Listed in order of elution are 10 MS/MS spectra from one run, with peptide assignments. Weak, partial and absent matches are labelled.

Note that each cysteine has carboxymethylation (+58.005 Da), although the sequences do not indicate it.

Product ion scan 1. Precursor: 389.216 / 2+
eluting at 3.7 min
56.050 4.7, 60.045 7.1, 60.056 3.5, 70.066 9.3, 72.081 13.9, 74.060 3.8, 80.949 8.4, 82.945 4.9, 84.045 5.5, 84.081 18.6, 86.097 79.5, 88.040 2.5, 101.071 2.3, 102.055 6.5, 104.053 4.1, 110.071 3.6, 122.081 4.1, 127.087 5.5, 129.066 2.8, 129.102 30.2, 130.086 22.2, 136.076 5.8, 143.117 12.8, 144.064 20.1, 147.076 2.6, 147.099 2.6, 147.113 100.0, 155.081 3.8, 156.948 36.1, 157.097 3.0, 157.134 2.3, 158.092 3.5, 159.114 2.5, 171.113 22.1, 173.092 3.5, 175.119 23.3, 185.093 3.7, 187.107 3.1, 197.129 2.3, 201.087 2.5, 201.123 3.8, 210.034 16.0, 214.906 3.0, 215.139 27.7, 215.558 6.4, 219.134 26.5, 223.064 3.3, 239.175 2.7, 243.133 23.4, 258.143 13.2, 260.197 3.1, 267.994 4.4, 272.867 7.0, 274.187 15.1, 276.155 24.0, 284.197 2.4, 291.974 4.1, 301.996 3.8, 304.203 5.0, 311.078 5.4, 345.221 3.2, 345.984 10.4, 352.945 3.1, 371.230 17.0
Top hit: none found

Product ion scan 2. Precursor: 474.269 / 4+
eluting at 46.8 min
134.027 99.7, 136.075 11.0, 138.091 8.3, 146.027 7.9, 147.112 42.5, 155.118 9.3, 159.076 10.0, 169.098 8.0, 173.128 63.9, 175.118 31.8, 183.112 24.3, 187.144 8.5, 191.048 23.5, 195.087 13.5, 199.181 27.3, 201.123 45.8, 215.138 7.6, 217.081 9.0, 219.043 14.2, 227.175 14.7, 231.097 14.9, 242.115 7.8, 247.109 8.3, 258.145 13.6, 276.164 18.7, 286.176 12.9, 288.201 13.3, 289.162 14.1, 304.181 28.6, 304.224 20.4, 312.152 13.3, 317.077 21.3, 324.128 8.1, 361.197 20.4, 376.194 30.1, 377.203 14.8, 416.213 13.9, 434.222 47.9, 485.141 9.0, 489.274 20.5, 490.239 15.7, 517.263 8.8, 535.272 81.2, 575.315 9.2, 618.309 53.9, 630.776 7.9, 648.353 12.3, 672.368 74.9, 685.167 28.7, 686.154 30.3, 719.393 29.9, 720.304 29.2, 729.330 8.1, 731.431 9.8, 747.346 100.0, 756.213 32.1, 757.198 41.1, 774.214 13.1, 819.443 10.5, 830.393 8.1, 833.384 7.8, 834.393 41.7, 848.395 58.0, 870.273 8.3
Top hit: none found

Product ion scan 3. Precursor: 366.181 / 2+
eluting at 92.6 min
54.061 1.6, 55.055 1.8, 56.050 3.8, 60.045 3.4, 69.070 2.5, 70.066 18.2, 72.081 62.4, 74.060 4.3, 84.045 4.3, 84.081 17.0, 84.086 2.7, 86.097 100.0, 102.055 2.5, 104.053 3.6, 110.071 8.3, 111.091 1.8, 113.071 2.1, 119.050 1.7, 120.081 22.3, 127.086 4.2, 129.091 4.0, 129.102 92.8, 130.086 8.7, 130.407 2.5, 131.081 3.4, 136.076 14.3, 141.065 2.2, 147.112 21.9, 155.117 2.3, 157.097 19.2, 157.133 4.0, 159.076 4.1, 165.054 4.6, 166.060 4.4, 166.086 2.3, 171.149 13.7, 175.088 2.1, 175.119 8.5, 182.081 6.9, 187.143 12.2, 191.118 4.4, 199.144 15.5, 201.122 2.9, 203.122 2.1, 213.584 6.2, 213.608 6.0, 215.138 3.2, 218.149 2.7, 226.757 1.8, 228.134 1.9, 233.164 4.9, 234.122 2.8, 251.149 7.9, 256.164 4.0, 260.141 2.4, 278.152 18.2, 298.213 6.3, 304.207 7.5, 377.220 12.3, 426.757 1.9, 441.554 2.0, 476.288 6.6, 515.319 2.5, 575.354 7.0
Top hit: unassigned

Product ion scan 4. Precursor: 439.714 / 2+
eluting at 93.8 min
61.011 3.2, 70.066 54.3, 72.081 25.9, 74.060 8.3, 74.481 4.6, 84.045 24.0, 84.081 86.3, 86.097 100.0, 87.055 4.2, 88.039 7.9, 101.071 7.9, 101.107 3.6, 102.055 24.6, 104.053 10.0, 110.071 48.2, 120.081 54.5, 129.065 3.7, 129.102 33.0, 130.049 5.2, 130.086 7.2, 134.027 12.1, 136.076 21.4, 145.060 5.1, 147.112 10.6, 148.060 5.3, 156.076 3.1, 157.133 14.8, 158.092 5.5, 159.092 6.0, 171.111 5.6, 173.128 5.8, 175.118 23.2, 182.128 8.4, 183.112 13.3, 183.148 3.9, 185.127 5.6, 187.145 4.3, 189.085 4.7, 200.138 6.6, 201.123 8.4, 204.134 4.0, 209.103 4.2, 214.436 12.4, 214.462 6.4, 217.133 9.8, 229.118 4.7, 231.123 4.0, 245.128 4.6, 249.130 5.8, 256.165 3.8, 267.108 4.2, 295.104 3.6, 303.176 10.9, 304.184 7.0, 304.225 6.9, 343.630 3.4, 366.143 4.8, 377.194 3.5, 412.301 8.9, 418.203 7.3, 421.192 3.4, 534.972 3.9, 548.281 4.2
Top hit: not identified

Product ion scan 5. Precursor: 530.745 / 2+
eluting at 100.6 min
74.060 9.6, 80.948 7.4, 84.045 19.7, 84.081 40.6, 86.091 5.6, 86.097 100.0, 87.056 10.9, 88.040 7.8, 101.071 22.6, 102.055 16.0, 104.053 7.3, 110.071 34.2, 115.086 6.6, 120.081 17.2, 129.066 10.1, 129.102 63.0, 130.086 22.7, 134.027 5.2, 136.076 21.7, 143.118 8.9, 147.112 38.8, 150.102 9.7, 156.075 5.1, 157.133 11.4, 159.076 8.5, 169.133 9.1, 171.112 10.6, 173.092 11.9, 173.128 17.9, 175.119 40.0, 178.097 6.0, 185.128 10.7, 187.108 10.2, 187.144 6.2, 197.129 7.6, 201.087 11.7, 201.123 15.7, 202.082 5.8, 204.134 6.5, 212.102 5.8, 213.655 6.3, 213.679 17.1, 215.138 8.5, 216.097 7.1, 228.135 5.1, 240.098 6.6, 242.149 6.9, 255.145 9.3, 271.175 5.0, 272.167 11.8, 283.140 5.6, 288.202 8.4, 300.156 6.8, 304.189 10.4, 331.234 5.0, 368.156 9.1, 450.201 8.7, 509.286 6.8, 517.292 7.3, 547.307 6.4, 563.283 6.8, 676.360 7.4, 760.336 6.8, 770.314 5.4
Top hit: unassigned

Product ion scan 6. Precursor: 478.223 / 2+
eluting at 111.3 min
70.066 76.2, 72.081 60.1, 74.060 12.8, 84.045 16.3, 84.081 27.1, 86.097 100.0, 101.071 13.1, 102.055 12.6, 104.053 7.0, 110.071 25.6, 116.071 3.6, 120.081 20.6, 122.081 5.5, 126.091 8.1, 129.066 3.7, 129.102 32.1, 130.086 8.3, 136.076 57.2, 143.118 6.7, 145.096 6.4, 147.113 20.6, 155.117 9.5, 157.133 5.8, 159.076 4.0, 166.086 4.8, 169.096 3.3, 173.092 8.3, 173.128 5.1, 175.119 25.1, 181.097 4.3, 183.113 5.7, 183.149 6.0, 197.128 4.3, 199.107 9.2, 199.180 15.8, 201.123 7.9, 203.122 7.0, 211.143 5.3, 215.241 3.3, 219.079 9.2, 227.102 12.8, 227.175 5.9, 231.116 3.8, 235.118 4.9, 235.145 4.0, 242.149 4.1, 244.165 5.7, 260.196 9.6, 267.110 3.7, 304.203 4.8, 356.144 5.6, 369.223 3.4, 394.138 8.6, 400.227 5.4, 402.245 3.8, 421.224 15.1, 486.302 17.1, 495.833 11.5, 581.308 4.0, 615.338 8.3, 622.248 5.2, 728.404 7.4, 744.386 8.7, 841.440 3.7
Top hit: none found

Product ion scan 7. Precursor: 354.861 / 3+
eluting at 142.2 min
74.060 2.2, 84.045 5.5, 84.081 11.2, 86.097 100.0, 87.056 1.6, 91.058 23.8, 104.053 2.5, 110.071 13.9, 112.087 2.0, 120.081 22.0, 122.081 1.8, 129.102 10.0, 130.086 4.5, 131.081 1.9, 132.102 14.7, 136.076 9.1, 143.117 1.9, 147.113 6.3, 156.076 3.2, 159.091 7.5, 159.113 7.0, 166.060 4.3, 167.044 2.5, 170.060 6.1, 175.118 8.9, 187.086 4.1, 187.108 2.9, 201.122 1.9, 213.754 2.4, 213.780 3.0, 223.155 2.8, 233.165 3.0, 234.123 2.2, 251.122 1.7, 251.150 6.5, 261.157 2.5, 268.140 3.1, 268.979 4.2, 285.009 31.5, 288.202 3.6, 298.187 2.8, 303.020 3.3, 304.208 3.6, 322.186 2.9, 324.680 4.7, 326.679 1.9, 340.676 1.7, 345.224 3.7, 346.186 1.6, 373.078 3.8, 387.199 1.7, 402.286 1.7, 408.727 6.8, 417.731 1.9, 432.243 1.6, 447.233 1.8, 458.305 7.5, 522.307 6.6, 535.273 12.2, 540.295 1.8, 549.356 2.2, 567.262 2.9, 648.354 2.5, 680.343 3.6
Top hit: no peptide assigned

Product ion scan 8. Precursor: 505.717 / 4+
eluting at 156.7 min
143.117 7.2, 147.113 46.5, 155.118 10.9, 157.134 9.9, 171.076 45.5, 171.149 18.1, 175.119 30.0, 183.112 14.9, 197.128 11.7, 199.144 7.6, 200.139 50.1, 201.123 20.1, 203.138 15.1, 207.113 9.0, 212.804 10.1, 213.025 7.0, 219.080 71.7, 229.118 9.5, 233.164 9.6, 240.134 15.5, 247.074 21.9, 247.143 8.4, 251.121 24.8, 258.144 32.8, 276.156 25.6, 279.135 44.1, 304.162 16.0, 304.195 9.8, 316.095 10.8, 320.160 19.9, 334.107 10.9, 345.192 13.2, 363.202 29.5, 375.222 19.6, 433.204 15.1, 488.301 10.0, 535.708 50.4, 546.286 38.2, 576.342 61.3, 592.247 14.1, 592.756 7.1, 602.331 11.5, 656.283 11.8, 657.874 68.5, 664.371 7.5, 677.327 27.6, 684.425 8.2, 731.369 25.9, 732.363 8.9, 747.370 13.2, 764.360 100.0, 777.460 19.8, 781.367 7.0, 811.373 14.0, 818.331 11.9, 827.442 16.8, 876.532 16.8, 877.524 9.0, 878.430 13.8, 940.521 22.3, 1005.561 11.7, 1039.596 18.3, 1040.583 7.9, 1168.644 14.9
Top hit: unknown

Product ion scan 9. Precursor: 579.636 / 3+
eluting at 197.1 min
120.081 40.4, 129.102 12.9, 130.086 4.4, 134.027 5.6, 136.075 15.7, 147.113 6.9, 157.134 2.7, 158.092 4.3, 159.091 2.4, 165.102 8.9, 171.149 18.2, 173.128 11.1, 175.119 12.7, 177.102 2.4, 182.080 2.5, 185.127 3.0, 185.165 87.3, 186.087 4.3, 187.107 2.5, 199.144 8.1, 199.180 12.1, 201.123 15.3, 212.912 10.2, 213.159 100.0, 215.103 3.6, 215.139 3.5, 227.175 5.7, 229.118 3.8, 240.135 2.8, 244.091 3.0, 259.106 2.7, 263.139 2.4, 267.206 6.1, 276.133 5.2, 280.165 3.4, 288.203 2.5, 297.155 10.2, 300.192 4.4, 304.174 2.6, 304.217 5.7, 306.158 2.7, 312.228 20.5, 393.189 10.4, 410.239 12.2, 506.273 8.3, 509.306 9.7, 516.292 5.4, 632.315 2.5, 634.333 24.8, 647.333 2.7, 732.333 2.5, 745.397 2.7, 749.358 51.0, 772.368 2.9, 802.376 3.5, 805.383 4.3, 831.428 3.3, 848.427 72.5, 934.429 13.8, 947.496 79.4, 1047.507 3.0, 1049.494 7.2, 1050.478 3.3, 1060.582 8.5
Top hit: FQSIVIGCALEDQKK, probability 0.30; else another sequence or form, probability 0.70
Peaks accounted for: y1+ (147.113); y5+ (647.333); y9+ (1049.494); b2+ (276.133); y1-H2O+ (129.102); y1-NH3+ (130.086); b2-NH3+ (259.106); imm(F) (120.081)
Another precursor seems to contribute: VLVVDQLSMR/2 at m/z 580.33, with y1+ (175.119); b2+ (213.159); y2+ (306.158); b3+ (312.228); y3+ (393.189); y4+ (506.273); y5+ (634.333); y6+ (749.358); y7+ (848.427); y8+ (947.496); y9+ (1060.582)

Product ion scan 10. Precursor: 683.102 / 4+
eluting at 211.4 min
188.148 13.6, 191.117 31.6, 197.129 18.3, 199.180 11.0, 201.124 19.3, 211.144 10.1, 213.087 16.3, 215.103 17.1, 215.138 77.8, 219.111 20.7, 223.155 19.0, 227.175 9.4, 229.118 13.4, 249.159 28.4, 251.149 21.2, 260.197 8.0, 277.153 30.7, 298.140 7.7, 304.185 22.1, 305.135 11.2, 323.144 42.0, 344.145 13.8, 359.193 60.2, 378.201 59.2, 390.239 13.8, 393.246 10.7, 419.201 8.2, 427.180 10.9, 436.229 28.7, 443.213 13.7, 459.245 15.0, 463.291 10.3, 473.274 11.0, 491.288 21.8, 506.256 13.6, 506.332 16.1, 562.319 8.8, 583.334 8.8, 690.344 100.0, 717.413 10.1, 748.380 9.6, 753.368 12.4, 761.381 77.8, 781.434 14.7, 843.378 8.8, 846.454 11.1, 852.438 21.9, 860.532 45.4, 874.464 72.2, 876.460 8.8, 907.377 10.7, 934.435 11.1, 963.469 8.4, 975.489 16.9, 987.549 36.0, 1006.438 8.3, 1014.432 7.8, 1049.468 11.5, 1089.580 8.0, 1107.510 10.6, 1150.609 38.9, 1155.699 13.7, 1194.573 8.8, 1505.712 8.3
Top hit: NAHIPVVEEHVMGEVLEEEKEAIK, probability 0.90
Elemental formula: C119H193N31O40S | Calculated monoisotopic mass: 2728.3742 Da | Explained intensity: 10% | Bond coverage: 6 of 23 | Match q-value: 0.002
Peaks accounted for: y2+ (260.197); y6+ (717.413); y7+ (846.454); y8+ (975.489); b3+ (323.144); b4+ (436.229); b3-H2O+ (305.135); b4-NH3+ (419.201)
Another precursor seems to contribute: TLYLLAPSFPDK/2 at m/z 682.88, with b2+ (215.138); y3+ (359.193); b3+ (378.201); b4+ (491.288); y4+ (506.256); y6+ (690.344); y7+ (761.381); y8+ (874.464); y9+ (987.549); y10+ (1150.609)

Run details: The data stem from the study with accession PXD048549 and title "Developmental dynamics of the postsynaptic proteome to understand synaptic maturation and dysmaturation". The study's record names Callithrix jacchus and Mus musculus. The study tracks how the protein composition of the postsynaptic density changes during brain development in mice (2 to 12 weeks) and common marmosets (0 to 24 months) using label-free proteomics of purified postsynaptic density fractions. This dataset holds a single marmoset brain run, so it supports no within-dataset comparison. Conditions of this sample: health: normal; time: adult; extract: postsynaptic density fraction. Proteolysis: trypsin. For these measurements the instrument was Q Exactive HF-X and fragmentation was done by HCD.